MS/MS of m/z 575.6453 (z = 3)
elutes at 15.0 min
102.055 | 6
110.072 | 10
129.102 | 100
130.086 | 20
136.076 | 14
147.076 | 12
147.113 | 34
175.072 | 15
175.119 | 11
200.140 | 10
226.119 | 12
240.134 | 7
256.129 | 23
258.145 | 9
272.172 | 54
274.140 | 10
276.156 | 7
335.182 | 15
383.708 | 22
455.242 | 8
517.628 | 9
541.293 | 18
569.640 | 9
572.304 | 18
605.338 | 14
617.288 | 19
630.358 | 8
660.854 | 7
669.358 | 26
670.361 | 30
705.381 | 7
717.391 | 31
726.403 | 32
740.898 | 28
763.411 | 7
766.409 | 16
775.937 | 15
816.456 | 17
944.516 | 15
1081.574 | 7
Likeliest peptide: SSVLEKHQVSTKEPR (confident)
Elemental formula: C73H125N23O25
Mass error: -4.4 ppm
Intensity explained: 49%
Backbone bonds with an ion: 10 of 14
Precursor neutral mass: 1723.914 Da
Annotated peaks: imm. E at 102.055; imm. H at 110.072; a2 at 147.076; b2 at 175.072; y1 at 175.119; int(EK-H2O) at 240.134; b3-H2O at 256.129; int(EK) at 258.145; y2 at 272.172; b3 at 274.140; b8^2+ at 455.242; y13^3+ at 517.628; y9^2+ at 541.293; prec-H2O^3+ at 569.640; y10^2+ at 605.338; y5 at 630.358; y11-H2O^2+ at 660.854; y6 at 717.391; y12^2+ at 726.403; b7-H2O at 763.411; y13^2+ at 775.937; y7 at 816.456; y8 at 944.516; y9 at 1081.574

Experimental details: The protease used was trypsin. Recorded on Q Exactive HF-X.